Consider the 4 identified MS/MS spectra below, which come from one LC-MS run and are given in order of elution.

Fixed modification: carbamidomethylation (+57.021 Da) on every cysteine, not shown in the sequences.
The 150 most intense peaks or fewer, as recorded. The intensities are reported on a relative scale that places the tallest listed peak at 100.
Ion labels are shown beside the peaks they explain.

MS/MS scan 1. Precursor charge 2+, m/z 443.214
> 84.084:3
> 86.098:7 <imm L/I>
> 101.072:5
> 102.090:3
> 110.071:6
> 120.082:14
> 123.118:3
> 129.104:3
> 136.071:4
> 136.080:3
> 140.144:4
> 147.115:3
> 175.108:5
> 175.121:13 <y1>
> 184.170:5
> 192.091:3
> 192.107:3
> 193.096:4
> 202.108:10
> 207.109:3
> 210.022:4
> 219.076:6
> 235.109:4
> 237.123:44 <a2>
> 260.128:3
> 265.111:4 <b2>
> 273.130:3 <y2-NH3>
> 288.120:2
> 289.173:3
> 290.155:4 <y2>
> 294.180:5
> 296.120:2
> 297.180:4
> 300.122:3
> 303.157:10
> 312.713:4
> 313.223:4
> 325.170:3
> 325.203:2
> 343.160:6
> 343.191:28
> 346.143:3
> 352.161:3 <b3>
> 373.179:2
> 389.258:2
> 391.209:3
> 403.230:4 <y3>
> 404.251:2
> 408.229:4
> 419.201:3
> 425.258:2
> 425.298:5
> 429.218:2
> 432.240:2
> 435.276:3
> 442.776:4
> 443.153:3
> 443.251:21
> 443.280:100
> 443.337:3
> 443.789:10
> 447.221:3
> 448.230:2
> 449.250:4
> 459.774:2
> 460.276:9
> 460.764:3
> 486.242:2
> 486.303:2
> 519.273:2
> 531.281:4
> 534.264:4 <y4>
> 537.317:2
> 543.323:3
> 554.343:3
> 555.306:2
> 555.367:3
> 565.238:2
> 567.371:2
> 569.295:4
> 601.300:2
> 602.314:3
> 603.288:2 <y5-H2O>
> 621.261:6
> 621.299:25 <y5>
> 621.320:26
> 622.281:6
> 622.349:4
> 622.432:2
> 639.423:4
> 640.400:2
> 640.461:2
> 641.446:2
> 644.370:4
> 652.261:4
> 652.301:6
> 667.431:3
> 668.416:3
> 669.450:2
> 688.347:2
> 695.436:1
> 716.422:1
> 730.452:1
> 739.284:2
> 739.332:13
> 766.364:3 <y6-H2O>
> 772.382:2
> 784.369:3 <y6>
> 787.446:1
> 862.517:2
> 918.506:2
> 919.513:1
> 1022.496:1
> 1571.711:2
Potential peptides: {"TYSMIDR": "fairly confident, 95%"}
Modifications: none; Neutral mass: 884.413 Da; Residues whose order the peaks leave open: none

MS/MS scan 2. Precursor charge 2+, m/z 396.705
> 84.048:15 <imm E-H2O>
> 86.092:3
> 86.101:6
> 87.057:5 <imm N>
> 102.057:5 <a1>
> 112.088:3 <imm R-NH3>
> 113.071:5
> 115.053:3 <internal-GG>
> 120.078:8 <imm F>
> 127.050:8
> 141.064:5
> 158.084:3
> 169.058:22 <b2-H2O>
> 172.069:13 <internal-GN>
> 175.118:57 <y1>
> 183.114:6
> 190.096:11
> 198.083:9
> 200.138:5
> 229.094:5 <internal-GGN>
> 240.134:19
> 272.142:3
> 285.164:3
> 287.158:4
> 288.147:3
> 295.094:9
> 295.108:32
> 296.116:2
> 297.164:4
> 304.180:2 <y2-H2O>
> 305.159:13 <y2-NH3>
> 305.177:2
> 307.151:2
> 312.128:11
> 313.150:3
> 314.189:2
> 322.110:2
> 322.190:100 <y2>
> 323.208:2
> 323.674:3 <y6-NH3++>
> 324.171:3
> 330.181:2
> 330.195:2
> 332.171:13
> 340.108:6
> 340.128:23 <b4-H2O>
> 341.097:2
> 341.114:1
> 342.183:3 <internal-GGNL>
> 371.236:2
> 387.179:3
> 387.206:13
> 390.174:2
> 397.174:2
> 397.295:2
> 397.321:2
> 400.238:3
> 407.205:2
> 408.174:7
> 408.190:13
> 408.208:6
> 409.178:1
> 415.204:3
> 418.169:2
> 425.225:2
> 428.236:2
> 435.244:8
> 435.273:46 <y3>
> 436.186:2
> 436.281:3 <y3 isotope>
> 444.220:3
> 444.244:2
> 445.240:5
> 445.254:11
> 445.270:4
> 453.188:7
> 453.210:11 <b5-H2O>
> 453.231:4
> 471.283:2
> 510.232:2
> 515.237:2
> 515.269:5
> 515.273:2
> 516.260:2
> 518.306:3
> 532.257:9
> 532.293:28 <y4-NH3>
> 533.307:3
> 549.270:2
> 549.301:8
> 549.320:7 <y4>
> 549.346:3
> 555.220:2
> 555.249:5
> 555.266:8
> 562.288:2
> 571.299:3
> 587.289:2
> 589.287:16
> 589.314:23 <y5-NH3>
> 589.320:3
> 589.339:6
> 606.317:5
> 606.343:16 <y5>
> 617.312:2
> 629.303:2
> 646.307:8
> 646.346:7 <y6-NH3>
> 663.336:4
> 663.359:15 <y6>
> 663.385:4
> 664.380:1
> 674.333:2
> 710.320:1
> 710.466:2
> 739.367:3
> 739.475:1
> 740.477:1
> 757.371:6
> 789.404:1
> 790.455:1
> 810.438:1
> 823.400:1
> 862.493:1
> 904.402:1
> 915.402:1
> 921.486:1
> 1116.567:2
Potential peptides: {"EGGNLFR": "fairly confident, 95%"}
Modifications: none; Neutral mass: 791.395 Da; Residues whose order the peaks leave open: none

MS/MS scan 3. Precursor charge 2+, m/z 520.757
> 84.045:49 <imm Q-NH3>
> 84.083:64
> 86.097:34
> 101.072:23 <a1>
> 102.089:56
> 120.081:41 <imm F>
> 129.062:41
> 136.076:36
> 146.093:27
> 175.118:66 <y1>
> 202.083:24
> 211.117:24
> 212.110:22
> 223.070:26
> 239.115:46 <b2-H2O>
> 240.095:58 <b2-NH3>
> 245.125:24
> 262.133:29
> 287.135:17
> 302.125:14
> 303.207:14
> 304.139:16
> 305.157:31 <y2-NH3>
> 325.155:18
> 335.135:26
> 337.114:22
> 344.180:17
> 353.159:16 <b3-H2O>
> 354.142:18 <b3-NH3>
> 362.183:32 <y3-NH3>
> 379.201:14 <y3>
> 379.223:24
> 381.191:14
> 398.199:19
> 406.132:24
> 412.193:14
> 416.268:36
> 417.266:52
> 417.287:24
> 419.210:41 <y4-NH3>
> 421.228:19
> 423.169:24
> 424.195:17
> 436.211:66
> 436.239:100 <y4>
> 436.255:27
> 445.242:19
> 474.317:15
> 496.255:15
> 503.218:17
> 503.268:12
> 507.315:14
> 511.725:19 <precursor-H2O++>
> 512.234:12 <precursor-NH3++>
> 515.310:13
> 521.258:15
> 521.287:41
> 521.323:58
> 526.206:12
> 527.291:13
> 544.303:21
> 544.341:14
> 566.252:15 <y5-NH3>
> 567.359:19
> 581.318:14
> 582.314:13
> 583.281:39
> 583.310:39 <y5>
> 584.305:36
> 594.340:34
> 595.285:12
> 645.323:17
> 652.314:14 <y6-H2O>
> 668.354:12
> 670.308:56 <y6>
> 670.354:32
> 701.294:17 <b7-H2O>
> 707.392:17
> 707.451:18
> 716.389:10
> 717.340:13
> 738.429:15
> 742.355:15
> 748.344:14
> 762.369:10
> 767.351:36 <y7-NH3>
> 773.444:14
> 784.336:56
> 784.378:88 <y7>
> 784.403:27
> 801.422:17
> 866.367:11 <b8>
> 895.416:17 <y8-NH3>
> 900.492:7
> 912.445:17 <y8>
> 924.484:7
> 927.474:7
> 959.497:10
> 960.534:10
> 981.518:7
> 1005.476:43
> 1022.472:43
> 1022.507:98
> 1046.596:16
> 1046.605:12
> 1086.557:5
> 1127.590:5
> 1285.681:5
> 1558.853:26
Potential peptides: {"QQNSFGGFR": "fairly confident, 90%"}
Modifications: none; Neutral mass: 1039.499 Da; Residues whose order the peaks leave open: G7-F8

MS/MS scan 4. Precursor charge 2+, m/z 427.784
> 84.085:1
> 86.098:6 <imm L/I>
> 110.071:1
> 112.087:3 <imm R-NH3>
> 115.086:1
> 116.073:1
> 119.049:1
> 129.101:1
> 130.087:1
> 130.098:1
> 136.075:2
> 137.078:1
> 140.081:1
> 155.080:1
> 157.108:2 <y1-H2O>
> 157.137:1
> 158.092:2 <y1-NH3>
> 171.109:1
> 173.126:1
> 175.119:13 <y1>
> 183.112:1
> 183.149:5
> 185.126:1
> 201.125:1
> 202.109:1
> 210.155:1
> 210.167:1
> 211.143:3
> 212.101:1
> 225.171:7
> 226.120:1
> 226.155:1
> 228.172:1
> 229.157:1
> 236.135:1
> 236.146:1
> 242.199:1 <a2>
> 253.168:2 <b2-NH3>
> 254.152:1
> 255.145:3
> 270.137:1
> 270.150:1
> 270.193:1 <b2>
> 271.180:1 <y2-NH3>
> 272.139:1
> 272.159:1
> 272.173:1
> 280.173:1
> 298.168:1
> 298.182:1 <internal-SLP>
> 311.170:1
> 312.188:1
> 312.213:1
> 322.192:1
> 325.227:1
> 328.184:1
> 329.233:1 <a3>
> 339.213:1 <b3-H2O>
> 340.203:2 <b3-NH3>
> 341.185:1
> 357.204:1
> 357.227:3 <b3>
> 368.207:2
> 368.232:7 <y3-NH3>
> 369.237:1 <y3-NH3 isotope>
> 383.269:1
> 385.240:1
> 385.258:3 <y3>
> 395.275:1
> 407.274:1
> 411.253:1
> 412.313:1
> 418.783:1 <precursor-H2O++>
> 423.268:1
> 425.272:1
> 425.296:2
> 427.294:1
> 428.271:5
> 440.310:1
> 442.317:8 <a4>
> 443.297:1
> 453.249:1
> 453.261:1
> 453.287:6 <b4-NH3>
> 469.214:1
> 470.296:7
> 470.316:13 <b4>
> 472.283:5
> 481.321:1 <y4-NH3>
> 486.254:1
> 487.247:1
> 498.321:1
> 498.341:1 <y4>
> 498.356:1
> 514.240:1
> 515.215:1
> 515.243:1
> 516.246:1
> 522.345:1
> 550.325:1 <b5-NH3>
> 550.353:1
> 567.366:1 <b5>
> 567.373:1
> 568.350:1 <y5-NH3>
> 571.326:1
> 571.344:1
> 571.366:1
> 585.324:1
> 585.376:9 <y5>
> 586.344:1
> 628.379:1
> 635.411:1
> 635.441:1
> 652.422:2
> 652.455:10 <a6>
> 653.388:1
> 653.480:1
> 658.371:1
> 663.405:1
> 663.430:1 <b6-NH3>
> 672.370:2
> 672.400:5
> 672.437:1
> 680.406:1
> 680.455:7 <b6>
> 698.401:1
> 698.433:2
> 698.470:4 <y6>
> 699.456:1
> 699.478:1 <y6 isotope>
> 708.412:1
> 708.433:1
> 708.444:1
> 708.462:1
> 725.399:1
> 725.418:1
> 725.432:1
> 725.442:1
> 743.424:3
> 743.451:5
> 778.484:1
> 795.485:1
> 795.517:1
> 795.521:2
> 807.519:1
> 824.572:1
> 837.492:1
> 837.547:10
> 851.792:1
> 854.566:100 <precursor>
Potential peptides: {"RISLPLR": "fairly confident, 95%"}
Modifications: none; Neutral mass: 853.553 Da; Residues whose order the peaks leave open: none

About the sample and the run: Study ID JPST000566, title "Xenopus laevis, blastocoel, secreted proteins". The analysed material came from Xenopus laevis. Digestion of the proteins employed trypsin.